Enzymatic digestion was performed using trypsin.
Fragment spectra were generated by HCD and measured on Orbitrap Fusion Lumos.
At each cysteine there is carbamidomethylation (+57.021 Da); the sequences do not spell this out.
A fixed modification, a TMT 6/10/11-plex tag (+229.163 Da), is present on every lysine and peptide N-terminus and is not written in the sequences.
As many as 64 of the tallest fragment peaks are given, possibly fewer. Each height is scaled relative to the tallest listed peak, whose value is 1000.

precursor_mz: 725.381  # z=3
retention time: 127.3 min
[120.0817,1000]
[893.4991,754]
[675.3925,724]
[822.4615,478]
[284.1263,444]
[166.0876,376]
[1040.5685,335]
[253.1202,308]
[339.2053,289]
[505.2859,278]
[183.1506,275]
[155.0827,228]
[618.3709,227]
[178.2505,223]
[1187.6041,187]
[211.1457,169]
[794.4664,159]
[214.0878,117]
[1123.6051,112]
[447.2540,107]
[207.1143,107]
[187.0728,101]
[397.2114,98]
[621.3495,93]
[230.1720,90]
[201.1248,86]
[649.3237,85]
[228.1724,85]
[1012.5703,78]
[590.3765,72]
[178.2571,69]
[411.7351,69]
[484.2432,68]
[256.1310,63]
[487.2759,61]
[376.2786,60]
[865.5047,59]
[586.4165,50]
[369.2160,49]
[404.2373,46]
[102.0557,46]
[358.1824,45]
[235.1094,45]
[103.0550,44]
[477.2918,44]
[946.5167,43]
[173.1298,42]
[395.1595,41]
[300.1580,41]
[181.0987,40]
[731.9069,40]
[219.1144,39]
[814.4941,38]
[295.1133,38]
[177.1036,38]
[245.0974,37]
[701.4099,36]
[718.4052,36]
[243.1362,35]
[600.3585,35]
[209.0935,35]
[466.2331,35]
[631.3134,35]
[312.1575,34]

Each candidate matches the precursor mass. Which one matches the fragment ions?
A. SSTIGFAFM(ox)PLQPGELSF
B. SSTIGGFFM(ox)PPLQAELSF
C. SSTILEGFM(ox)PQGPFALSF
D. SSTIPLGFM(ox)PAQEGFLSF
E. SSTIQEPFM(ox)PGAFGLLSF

A
Matches (b and y ions) = 11 for A, 6 for B, 5 for C, 5 for D and 5 for E.

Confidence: 0.99
Ion assignments:
- 166.0876: y1
- 253.1202: y2
- 649.3237: y6
- 404.2373: b2
- 505.2859: b3
- 618.3709: b4
- 675.3925: b5
- 822.4615: b6
- 893.4991: b7
- 1040.5685: b8
- 1187.6041: b9
- 235.1094: y2-H2O
- 631.3134: y6-H2O
- 487.2759: b3-H2O
- 600.3585: b4-H2O
- 1123.6051: b9-CH4SO
- 477.2918: a3
- 590.3765: a4
- 794.4664: a6
- 865.5047: a7
- 1012.5703: a8
- 155.0827: internal PG
- 173.1298: internal LS-CO
- 183.1506: internal PL-CO
- 187.0728: internal GE
- 201.1248: internal LS
- 211.1457: internal PL
- 219.1144: internal FA
- 243.1362: internal EL
- 245.0974: internal M(ox)P
- 284.1263: internal PGE
- 295.1133: internal FM(ox)
- 300.1580: internal GEL
- 339.2053: internal PLQ
- 358.1824: internal M(ox)PL
- 397.2114: internal PGEL
- 484.2432: internal PGELS
- 102.0557: Imm-E
- 120.0817: Imm-F
- 230.1720: intact tag